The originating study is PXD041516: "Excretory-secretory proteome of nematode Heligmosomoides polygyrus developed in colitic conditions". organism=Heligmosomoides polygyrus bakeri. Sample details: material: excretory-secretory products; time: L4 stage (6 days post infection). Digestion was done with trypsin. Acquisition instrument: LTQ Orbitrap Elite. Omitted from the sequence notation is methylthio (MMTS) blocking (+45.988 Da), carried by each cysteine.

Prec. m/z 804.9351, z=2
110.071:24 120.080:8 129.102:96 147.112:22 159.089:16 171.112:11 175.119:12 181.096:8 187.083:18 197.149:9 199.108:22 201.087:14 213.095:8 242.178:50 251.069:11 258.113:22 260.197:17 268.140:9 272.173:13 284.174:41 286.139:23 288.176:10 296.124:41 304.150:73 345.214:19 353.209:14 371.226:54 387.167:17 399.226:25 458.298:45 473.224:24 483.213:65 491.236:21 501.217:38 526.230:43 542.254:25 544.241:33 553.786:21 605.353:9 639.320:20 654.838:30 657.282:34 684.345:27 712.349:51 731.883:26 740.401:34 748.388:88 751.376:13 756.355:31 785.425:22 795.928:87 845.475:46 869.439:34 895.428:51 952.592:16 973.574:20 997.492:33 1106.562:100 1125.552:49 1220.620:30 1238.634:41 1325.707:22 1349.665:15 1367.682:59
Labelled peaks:
110.07: Imm-H
129.10: y1-H2O
147.11: y1
284.17: y2
371.23: b3
542.25: y4
654.84: b11-NH3 2+
657.28: y5
684.35: y11 2+
731.88: b12 2+
748.39: y12 2+
756.36: y6
795.93: parent-H2O 2+
869.44: y7
952.59: b8
997.49: y8
1125.55: y9
1220.62: y10-H2O
1238.63: y10
1325.71: b11
1349.67: y11-H2O
1367.68: y11
Best match: IKEIQQLVDEEHK
Posterior probability: 99%
Modified residues: none
Molecular formula: C70H117N19O24
Error: +2.3 ppm
Intensity explained: 44%
Cleavages seen: 11 of 12
Taxon: Heligmosomoides polygyrus
Stretches of unproven order: none